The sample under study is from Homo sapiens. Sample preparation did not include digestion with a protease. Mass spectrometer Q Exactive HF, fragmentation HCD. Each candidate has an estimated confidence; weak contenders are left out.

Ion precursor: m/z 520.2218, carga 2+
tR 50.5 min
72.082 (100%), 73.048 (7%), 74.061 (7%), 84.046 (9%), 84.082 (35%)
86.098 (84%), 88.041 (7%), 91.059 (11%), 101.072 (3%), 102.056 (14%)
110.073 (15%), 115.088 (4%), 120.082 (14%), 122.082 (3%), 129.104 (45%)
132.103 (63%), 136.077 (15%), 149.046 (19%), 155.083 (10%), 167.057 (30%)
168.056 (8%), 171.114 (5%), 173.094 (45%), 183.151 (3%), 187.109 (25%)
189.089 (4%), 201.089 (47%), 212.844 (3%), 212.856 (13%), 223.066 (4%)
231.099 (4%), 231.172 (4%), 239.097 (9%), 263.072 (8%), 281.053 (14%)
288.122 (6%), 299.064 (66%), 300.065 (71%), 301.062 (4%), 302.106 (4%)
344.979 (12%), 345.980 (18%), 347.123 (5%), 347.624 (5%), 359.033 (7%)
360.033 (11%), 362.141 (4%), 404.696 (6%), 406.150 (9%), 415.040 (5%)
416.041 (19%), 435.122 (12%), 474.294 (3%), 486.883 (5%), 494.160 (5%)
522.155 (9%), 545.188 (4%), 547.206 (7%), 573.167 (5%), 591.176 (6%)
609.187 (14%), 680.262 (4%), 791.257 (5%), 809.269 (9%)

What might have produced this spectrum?
AESSGDM(+15.99)DVL
Match confidence: secure
Alternatives: -

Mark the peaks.
immonium V 72.082 | immonium E-18 84.046 | immonium L/I 86.098 | immonium D 88.041 | immonium E 102.056 | y1 132.103 | a2 173.094 | b2 201.089 | y2 231.172 | b3 288.122 | int SSGD 347.123 | int M(+15.99)DV 362.141 | int GDM(+15.99)D 435.122 | b6 547.206 | b8-18 791.257 | b8 809.269

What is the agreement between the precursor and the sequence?
Compared with the calculated m/z (520.2161), the error amounts to +11.0 ppm.

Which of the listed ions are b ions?
b2, b3, b6 and b8.

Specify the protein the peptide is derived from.
DNA polymerase beta (POLB, P06746), residues 185 to 194.

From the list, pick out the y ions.
y1 and y2.